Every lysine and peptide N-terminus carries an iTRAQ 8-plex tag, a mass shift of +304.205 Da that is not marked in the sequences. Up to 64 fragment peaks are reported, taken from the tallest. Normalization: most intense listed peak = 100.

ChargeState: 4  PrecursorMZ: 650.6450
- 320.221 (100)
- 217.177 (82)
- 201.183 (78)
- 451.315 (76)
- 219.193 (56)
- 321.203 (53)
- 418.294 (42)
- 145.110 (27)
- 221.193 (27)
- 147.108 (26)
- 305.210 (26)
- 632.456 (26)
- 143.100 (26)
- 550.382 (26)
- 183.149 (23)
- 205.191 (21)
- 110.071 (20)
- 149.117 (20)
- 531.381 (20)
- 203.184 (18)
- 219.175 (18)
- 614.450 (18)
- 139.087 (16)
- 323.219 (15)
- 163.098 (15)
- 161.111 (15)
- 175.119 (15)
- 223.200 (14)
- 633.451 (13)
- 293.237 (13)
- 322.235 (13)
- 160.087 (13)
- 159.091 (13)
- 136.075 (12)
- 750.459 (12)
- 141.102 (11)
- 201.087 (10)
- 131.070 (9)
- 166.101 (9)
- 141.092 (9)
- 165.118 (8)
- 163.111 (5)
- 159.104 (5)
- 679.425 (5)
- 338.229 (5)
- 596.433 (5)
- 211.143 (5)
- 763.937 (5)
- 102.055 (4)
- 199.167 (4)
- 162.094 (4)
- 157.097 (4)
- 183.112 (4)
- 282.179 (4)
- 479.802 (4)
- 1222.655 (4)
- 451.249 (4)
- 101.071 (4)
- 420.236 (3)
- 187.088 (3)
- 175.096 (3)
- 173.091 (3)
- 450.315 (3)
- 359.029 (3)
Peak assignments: 102.055 immonium E; 159.091 immonium W; 305.210 whole tag; 418.294 b1; 451.315 y1; 531.381 b2; 550.382 y2; 679.425 y3; 750.459 y4; 763.937 b7++
Assignment: IIWFKDDLPIAEVK
Assignment confidence: 0.99
Modified residues: only the fixed ones | Formula: C103[13C]21H199N26[15N]3O30 | Matched intensity: 20% | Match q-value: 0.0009 | Order not shown by the fragments: W3-D7, L8-I10

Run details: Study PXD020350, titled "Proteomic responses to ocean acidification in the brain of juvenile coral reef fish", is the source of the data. The sample was obtained from Acanthochromis polyacanthus. The proteins had been digested by trypsin. MS instrument: Q Exactive HF.